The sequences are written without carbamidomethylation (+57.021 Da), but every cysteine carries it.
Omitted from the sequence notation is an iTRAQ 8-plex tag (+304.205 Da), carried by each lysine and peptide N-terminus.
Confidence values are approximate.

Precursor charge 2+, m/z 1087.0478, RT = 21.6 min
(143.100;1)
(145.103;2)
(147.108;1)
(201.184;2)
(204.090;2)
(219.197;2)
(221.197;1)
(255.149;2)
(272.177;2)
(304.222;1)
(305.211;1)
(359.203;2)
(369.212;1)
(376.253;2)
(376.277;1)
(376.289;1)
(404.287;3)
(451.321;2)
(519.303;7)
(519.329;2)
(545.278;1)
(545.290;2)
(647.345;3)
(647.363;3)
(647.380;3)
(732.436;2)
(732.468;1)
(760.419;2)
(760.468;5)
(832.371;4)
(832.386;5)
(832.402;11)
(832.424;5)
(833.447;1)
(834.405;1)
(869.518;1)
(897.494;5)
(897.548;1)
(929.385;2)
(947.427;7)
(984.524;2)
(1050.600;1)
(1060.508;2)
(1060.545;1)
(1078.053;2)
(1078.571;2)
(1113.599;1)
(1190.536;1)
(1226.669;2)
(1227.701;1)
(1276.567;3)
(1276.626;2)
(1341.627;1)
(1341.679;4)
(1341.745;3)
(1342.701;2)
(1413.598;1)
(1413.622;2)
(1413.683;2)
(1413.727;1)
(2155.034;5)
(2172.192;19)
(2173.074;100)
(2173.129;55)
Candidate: VDQLHSEIN(+0.98)GTEWSPR
Confidence: confident, 99%
Could also be: none
Explained intensity: 51%
Bond coverage: 12 of 15
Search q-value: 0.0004
Residues the ladder does not order: G10-E12, P15-R16
Assignments:
p: 2173.07
y7: 832.40
b2: 519.30
y8: 947.43
b5: 897.49
b9: 1341.68
b3: 647.36
b1: 404.29
y11: 1276.57
b6: 984.52
y12: 1413.62
p-H2O²⁺: 1078.05
b8: 1226.67
y2-NH3: 255.15
y3: 359.20
y9: 1060.51
y2: 272.18
b7: 1113.60
tag ion: 305.21
a1: 376.29
y4: 545.28

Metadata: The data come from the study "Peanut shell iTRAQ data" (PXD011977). Organism: Arachis hypogaea. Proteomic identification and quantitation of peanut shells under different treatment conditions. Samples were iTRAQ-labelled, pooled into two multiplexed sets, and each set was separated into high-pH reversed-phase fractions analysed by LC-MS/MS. Recorded for this sample: run type: fraction series; material: shell; extract: high-pH reversed-phase peptide fraction; itraq channels: mixed treatment conditions. Proteins were proteolysed with trypsin. Acquisition instrument: TripleTOF 5600.